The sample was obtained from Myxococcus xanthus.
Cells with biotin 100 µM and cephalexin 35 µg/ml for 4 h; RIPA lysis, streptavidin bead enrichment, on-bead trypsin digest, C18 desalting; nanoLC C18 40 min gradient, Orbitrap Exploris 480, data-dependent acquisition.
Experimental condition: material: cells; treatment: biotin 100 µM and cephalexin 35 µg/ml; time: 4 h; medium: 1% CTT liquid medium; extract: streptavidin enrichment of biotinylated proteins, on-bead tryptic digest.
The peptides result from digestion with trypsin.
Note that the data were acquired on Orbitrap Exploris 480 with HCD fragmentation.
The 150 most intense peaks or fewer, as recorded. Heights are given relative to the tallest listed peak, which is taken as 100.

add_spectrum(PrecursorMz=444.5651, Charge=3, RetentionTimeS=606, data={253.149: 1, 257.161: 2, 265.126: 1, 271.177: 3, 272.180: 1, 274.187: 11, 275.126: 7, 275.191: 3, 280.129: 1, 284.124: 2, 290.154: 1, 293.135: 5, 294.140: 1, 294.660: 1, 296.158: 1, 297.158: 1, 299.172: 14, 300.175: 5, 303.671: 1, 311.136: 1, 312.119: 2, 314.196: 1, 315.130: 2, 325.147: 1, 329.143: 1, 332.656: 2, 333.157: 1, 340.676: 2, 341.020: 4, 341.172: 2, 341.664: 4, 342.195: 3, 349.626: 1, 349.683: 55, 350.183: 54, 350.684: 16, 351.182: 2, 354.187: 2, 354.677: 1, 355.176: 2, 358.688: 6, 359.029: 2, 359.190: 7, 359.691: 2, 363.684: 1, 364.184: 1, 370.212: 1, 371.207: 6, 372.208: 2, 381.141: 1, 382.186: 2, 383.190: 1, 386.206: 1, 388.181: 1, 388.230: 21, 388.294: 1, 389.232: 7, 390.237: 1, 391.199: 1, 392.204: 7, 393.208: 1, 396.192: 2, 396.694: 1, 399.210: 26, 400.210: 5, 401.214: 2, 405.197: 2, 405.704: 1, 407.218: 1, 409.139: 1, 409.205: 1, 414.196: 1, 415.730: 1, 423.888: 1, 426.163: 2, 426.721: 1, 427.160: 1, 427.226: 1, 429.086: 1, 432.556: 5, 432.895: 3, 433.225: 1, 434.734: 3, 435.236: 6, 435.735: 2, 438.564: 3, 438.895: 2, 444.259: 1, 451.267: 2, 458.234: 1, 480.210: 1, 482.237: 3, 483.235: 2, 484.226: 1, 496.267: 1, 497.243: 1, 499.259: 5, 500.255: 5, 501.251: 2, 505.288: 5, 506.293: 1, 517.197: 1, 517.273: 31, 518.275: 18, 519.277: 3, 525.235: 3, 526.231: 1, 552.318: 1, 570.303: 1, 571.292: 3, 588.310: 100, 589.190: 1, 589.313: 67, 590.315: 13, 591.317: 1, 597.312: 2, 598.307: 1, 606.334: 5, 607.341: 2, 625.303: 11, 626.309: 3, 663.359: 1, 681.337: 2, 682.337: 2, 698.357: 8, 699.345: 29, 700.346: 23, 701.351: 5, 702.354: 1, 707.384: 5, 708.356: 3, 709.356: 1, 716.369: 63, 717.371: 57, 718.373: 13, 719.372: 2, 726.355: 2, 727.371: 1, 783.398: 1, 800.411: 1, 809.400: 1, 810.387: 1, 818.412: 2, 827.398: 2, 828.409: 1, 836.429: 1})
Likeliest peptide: RGQGPETTIVHH (near certain)
Mods: none; Elemental formula: C56H90N20O18; Intensity explained: 14%; Backbone bonds with an ion: 8 of 11; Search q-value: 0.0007; Precursor neutral mass: 1330.673 Da; Order not shown by the fragments: R1-Q3
Explained peaks:
ion	m/z
y4++	253.149
y2-H2O+	275.126
y2+	293.135
y2+ 13C	294.140
y5++	303.671
a3+	314.196
b3+	342.195
b7-H2O++	354.677
b7++	363.684
b7++ 13C	364.184
b4-NH3+	382.186
b4-NH3+ 13C	383.190
y3+	392.204
y3+ 13C	393.208
b4+	399.210
b4+ 13C	400.210
b4+ 13C2	401.214
b8-H2O++	405.197
b8++	414.196
parent-H2O+++	438.564
parent-H2O+++ 13C	438.895
y8-H2O++	458.234
b5+	496.267
y4+	505.288
y4+ 13C	506.293
a6+	597.312
y5+	606.334
y5+ 13C	607.341
b6+	625.303
b6+ 13C	626.309
a7+	698.357
y6+	707.384
b7+	726.355
b8-H2O+	809.400
b8-NH3+	810.387
y7-H2O+	818.412
b8+	827.398
y7+	836.429